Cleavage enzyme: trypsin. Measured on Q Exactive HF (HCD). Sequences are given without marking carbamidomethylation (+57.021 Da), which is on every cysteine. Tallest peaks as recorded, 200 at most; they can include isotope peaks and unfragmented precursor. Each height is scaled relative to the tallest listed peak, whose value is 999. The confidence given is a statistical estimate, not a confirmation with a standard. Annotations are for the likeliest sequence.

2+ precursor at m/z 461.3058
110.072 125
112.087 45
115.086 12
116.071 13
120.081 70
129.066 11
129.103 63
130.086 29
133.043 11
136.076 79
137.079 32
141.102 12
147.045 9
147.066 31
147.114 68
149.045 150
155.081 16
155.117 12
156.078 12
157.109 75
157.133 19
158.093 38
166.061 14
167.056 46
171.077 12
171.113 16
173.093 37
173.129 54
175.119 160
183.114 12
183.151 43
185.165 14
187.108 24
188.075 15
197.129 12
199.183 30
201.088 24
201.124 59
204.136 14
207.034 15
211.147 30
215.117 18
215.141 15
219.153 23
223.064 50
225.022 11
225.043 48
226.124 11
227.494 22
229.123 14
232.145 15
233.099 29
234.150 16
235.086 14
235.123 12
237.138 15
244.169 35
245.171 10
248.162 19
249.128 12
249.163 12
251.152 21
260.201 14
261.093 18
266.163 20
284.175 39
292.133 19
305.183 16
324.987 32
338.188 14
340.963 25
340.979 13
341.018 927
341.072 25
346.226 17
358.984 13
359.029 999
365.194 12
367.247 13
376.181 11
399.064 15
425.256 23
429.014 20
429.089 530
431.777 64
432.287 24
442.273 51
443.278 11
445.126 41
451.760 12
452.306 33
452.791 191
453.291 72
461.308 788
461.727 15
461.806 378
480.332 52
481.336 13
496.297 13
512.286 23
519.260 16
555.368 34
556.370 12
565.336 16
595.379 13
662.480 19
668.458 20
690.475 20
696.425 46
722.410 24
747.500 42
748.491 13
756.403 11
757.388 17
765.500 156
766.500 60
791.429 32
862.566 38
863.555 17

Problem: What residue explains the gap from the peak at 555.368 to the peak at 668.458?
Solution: Observed 113.090, residue mass 113.084, matched to leucine or isoleucine (L/I).

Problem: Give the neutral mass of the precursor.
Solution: Evaluating 2 × (m/z − 1.00728) gives 920.597 Da.

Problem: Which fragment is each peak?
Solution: {"175.119": "y1 +R", "232.145": "y2 +G", "442.273": "y4 +PI", "555.368": "y5 +L", "668.458": "y6 +I", "765.500": "y7 +P", "367.247": "b3 +RPI", "480.332": "b4 +L", "690.475": "b6 +PI", "747.500": "b7 +G", "157.109": "y1-H2O", "158.093": "y1-NH3", "215.117": "y2-NH3", "425.256": "y4-NH3", "748.491": "y7-NH3", "237.138": "b2-NH3", "662.480": "a6", "452.306": "precursor-H2O++", "452.791": "precursor-NH3++", "461.308": "precursor++", "112.087": "immonium R-NH3", "443.278": "y4 isotope", "453.291": "precursor-NH3++ isotope", "461.806": "precursor++ isotope", "481.336": "b4 isotope", "556.370": "y5 isotope", "766.500": "y7 isotope"}

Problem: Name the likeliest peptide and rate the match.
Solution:
1. RPILPIGR (99%)

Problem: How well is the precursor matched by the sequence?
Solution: Calculated m/z 461.3033 implies an error of +5.5 ppm.

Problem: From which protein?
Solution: Gasdermin C (GSDMC, Q2KJ26), residues 283 to 290.

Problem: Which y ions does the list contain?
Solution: y1, y2, y4, y5, y6 and y7.